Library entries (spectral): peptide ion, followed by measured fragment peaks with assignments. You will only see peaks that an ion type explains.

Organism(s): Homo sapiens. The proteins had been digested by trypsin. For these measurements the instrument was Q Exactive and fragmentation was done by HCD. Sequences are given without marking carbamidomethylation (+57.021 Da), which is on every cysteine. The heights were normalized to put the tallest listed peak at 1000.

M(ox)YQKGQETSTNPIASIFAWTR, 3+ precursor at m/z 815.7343
120.080 : 1000 Imm-F
136.075 : 759 Imm-Y
159.090 : 250 Imm-W
173.128 : 124 internal SI-CO
175.118 : 300 y1
183.148 : 476 internal PI-CO
185.128 : 147 internal IA
201.123 : 150 internal SI
211.143 : 231 internal PI
212.103 : 110 internal NP
216.097 : 95 internal TN
233.164 : 243 internal IF-CO
240.097 : 96 internal QE-H2O
258.107 : 103 internal QE
261.159 : 256 internal IF
282.180 : 137 internal PIA
283.109 : 134 a2
311.103 : 115 b2
332.196 : 132 internal IFA
439.163 : 112 b3
462.240 : 121 y3
491.718 : 107 b8++
533.282 : 115 y4
680.348 : 487 y5
793.439 : 192 y6
880.465 : 489 y7
951.500 : 837 y8
982.419 : 101 b8
1064.583 : 167 y9
1161.640 : 624 y10
1284.549 : 193 b11
Est. probability: 99%